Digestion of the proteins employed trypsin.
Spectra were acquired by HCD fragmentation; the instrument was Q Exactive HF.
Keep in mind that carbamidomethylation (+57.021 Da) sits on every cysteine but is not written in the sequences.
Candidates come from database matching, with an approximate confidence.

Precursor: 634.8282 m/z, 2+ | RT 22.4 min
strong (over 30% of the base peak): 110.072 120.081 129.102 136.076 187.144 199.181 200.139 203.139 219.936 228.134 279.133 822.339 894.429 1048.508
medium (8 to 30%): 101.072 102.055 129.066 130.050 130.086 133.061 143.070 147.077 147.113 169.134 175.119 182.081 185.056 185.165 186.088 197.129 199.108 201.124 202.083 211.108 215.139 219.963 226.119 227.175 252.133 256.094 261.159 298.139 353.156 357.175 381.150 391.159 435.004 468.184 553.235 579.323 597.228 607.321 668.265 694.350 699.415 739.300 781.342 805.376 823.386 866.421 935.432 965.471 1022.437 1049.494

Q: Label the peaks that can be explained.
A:
y2 +IA	203.139
b2 +LI	227.175
b6	607.321
b7 +S	694.350
b8 +E	823.386
b9 +A	894.429
b10 +A	965.471
b8-H2O	805.376
b11-H2O	1048.508
a2	199.181
a6	579.323
int(AGHS)	353.156
int(IDAG)	357.175
int(DAGH)	381.150
imm(E)	102.055
imm(H)	110.072

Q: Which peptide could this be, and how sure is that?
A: LIDAGHSEAATIA - high, 99%